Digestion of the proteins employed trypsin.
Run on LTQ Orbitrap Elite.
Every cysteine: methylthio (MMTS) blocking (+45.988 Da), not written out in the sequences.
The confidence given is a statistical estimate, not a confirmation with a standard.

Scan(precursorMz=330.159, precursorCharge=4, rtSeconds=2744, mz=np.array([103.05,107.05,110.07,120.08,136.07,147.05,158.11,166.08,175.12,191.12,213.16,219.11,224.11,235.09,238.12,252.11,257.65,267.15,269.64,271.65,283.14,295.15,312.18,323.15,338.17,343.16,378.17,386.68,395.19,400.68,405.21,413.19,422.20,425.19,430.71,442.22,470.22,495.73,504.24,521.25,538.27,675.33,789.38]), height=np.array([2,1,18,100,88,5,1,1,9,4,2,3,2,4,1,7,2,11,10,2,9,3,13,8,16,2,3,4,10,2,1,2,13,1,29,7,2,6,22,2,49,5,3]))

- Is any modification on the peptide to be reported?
  No reportable modification.

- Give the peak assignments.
  y1 +R	175.12
y2 +H	312.18
y4 +PE	538.27
y4^2	269.64
y5 +H	675.33
y5^2	338.17
y6 +N	789.38
y6^2	395.19
y7^2 +A	430.71
y8^2 +F	504.24
y2-NH3	295.15
y4-NH3	521.25
y6-NH3^2	386.68
y7-NH3^2	422.20
y8-NH3^2	495.73
a2	283.14
int(FA-CO)	191.12
int(FA)	219.11
int(NH-CO)	224.11
int(NH)	252.11
int(ANH)	323.15
int(FANH)	470.22
H immonium	110.07
F immonium	120.08
Y immonium	136.07

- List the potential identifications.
  YFFANHPEHR
Confidence: 0.99

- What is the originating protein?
  GLOBIN domain-containing protein (HPBE_LOCUS21819, A0A183GH14), residues 56 to 65.

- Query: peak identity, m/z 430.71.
  The peak at m/z 430.71 is the ion y7^2, which here means the last 7 residues (ANHPEHR), charge 2+.